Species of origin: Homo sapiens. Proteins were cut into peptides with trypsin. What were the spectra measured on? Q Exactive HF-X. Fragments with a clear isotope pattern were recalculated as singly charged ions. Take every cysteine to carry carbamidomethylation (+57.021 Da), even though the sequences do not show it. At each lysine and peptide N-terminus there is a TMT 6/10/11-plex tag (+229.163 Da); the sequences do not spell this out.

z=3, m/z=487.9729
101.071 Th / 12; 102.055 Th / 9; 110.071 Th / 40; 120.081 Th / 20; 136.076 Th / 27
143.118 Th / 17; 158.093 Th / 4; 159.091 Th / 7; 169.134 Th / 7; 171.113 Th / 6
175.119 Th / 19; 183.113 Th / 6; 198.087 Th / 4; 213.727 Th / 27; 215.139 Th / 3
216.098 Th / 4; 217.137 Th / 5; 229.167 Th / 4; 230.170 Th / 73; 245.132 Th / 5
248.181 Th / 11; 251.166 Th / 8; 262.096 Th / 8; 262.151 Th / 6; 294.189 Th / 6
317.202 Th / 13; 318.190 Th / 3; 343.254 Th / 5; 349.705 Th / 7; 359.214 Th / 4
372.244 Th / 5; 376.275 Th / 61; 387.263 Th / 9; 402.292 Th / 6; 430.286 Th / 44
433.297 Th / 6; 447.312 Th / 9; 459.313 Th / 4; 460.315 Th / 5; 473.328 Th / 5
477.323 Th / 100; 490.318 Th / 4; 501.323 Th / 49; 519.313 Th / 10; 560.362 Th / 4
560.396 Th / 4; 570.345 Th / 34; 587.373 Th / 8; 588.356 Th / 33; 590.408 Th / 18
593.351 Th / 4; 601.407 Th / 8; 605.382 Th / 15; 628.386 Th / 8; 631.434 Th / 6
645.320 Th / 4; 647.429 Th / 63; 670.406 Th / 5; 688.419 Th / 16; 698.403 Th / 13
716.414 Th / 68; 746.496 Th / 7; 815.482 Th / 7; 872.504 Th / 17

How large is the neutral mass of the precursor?
1460.897 Da, i.e. (m/z − 1.00728) × 3.

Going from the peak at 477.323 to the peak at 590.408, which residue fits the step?
The interval measures 113.085 and matches leucine or isoleucine (L/I), residue mass 113.084.

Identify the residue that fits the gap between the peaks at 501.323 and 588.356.
They sit 87.033 apart, and that matches serine (S) (residue mass 87.032).

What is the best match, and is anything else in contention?
SIASQVGITK
Match probability: 99%

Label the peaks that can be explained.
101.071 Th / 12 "Q immonium"; 102.055 Th / 9 "n/a"; 110.071 Th / 40 "n/a"; 120.081 Th / 20 "n/a"; 136.076 Th / 27 "n/a"
143.118 Th / 17 "int GI-CO"; 158.093 Th / 4 "n/a"; 159.091 Th / 7 "n/a"; 169.134 Th / 7 "n/a"; 171.113 Th / 6 "int GI"
175.119 Th / 19 "n/a"; 183.113 Th / 6 "n/a"; 198.087 Th / 4 "int SQ-H2O"; 213.727 Th / 27 "n/a"; 215.139 Th / 3 "int IT"
216.098 Th / 4 "int SQ"; 217.137 Th / 5 "n/a"; 229.167 Th / 4 "n/a"; 230.170 Th / 73 "cleaved tag"; 245.132 Th / 5 "n/a"
248.181 Th / 11 "n/a"; 251.166 Th / 8 "n/a"; 262.096 Th / 8 "n/a"; 262.151 Th / 6 "n/a"; 294.189 Th / 6 "n/a"
317.202 Th / 13 "b1"; 318.190 Th / 3 "n/a"; 343.254 Th / 5 "n/a"; 349.705 Th / 7 "n/a"; 359.214 Th / 4 "n/a"
372.244 Th / 5 "n/a"; 376.275 Th / 61 "y1"; 387.263 Th / 9 "n/a"; 402.292 Th / 6 "a2"; 430.286 Th / 44 "b2"
433.297 Th / 6 "n/a"; 447.312 Th / 9 "n/a"; 459.313 Th / 4 "y2-H2O"; 460.315 Th / 5 "n/a"; 473.328 Th / 5 "a3"
477.323 Th / 100 "y2"; 490.318 Th / 4 "n/a"; 501.323 Th / 49 "b3"; 519.313 Th / 10 "n/a"; 560.362 Th / 4 "a4"
560.396 Th / 4 "n/a"; 570.345 Th / 34 "b4-H2O"; 587.373 Th / 8 "n/a"; 588.356 Th / 33 "b4"; 590.408 Th / 18 "y3"
593.351 Th / 4 "n/a"; 601.407 Th / 8 "n/a"; 605.382 Th / 15 "n/a"; 628.386 Th / 8 "n/a"; 631.434 Th / 6 "n/a"
645.320 Th / 4 "n/a"; 647.429 Th / 63 "y4"; 670.406 Th / 5 "n/a"; 688.419 Th / 16 "a5"; 698.403 Th / 13 "b5-H2O"
716.414 Th / 68 "b5"; 746.496 Th / 7 "y5"; 815.482 Th / 7 "b6"; 872.504 Th / 17 "b7"